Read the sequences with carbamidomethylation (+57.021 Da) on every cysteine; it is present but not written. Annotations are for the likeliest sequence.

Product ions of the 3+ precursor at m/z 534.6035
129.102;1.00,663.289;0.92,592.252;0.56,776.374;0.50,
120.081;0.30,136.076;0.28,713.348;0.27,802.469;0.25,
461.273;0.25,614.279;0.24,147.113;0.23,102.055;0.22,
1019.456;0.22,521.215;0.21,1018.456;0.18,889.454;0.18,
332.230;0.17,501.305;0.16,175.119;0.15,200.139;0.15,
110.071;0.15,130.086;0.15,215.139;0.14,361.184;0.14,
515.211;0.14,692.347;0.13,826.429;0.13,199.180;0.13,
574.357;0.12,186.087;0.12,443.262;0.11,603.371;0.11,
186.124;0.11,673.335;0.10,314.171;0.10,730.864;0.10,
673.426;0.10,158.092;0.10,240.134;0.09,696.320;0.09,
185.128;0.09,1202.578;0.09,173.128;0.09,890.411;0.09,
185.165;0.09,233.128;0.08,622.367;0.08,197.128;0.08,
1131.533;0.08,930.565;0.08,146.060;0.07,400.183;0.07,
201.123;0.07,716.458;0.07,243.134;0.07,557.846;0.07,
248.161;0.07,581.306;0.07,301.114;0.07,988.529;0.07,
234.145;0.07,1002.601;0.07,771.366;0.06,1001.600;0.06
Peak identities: y1 = 175.119, y3 = 361.184, y4 = 521.215, y5 = 592.252, y6 = 663.289, y7 = 776.374, y8 = 889.454, y9 = 988.529, b2 = 186.087, b3 = 301.114, b4 = 400.183, b5 = 515.211, b6 = 614.279, b7 = 713.348, b8 = 826.429, b7-NH3 = 696.320, a2 = 158.092, internal VDV = 314.171, immonium E = 102.055
Matches: {"NADVDVVIIAACGER": "99%"}
Monoisotopic mass: 1600.7879 Da; Intensity explained: 40%; Cleavages seen: 12 of 14; Measured neutral mass: 1600.789 Da

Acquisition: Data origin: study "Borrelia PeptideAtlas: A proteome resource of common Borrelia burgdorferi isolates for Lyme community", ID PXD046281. Sample: Borreliella burgdorferi. Conditions of this sample: run type: fraction series; strain: B31-5A4; extract: total proteome, high pH reversed-phase fractionation; fraction: fraction 11.